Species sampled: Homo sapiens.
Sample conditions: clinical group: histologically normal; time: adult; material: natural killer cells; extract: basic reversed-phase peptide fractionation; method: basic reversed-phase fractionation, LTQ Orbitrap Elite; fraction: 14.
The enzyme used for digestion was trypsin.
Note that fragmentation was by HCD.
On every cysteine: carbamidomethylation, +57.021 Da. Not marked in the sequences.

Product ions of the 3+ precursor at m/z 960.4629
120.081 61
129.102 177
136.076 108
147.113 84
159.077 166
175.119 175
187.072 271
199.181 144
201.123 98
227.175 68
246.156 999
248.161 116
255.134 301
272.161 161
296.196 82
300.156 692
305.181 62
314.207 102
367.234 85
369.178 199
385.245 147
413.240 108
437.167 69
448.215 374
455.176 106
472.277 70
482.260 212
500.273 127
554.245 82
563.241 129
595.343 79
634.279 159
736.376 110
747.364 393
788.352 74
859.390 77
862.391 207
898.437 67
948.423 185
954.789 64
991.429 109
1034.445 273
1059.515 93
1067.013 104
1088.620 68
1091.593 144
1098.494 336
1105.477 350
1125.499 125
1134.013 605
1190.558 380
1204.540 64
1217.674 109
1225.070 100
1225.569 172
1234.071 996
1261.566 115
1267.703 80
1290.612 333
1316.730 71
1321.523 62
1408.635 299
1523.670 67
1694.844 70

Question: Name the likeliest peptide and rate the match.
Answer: N(+0.98)ALLSLAKGDRSEDFGVNEDLADSDAR (0.99)

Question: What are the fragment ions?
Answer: 175.119: y1 +R; 246.156: y2 +A; 448.215: y4 +SD; 563.241: y5 +D; 634.279: y6 +A; 747.364: y7 +L; 862.391: y8 +D; 991.429: y9 +E; 1105.477: y10 +N; 1204.540: y11 +V; 1261.566: y12 +G; 1408.635: y13 +F; 1523.670: y14 +D; 948.423: y17^2+ +RSE; 1034.445: y19^2+ +GD; 1098.494: y20^2+ +K; 1134.013: y21^2+ +A; 1190.558: y22^2+ +L; 1234.071: y23^2+ +S; 1290.612: y24^2+ +L; 898.437: y25^3+ +L; 187.072: b2 +N(+0.98)A; 300.156: b3 +L; 413.240: b4 +L; 500.273: b5 +S; 736.376: b14^2+; 1067.013: b20^2+; 1125.499: y21-17^2+; 1225.070: y23-18^2+; 1225.569: y23-17^2+; 482.260: b5-18; 595.343: b6-18; 159.077: a2; 272.161: a3; 385.245: a4; 472.277: a5; 954.789: precursor-17^3+; 199.181: int LL-28; 201.123: int LS; 227.175: int LL; 296.196: int LLS-18; 314.207: int LLS; 120.081: imm F